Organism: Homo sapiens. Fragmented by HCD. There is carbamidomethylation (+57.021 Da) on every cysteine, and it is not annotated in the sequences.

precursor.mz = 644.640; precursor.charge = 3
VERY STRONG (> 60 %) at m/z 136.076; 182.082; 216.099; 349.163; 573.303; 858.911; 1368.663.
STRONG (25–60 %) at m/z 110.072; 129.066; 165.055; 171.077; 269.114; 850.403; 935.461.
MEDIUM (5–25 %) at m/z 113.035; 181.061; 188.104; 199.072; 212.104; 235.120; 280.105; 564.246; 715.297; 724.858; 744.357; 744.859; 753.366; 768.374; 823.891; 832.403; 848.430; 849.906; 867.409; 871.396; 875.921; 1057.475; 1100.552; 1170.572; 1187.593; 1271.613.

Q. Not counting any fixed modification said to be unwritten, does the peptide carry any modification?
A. No, there is none to report.

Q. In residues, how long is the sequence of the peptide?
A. The peptide is 16 residues long.

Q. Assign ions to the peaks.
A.
y1+: 182.082
y2+: 269.114
y6+: 715.297
y7+: 871.396
y8+: 1057.475
y9+: 1170.572
y10+: 1271.613
y11+: 1368.663
y12++: 753.366
y14++: 858.911
b2+: 216.099
b14++: 832.403
b15++: 875.921
y12-H2O++: 744.357
y12-NH3++: 744.859
y14-H2O++: 849.906
y14-NH3++: 850.403
b2-NH3+: 199.072
b14-NH3++: 823.891
b15-NH3++: 867.409
a2+: 188.104
internal NP: 212.104
internal HP: 235.120
internal PNH: 349.163
Imm-H: 110.072
Imm-Y: 136.076

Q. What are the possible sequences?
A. TNPNHPTLWRPEYGSY, probability 99%

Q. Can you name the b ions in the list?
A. b2, b14 and b15.

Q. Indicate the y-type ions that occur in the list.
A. y1, y2, y6, y7, y8, y9, y10, y11, y12 and y14.

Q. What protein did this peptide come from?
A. Glutamate--cysteine ligase catalytic subunit (GCLC, P48506), residues 85 to 100.

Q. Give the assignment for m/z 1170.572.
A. Peak at m/z 1170.572, assigned y9+: the last 9 residues (LWRPEYGSY), charge 1+.